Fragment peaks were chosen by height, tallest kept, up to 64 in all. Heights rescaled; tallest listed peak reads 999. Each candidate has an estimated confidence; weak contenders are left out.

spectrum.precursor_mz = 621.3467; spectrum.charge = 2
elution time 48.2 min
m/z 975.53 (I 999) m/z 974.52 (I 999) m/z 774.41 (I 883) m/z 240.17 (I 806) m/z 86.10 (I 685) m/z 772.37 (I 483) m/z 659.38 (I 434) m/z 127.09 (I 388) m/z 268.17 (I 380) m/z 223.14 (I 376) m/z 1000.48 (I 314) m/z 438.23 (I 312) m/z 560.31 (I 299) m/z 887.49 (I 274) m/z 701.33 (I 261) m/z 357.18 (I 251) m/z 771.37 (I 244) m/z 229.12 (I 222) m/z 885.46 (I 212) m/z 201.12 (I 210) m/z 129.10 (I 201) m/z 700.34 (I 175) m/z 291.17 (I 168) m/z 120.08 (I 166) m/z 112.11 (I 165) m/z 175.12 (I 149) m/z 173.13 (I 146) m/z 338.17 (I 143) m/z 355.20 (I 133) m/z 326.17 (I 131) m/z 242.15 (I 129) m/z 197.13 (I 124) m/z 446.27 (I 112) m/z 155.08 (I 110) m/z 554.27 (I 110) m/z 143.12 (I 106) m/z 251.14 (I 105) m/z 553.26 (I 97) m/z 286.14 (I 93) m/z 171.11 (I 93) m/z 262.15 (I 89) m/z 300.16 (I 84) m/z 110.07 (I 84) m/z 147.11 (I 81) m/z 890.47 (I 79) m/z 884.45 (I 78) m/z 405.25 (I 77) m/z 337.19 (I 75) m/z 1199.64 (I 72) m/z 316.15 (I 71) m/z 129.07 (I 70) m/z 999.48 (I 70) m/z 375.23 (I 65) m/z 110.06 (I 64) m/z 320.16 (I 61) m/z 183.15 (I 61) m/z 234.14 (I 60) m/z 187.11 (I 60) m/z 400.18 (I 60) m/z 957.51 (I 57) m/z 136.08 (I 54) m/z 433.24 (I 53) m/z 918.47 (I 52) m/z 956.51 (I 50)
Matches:
* (+26.02)-QLSIDVNALSR	0.80
* another sequence or form	0.20
Peaks accounted for: 175.12 -> y1; 262.15 -> y2; 375.23 -> y3; 446.27 -> y4; 560.31 -> y5; 659.38 -> y6; 774.41 -> y7; 887.49 -> y8; 974.52 -> y9; 155.08 -> b1; 268.17 -> b2; 355.20 -> b3; 956.51 -> y9-H2O; 957.51 -> y9-NH3; 251.14 -> b2-NH3; 337.19 -> b3-H2O; 338.17 -> b3-NH3; 127.09 -> a1; 240.17 -> a2; 173.13 -> LS-CO internal; 201.12 -> LS internal; 229.12 -> ID internal; 316.15 -> SID internal; 400.18 -> DVNA internal; 86.10 -> imm. L/I; 975.53 -> y9 iso1

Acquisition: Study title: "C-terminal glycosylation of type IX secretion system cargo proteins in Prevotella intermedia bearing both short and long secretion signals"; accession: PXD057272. Sample: Prevotella intermedia ATCC 25611 = DSM 20706. Conditions of this sample: strain: ATCC 25611; medium: brain-heart infusion and tryptic soy broth with hemin, vitamin K and cysteine; time: 24 h growth. Digest: trypsin. These spectra were measured on Orbitrap Fusion Lumos.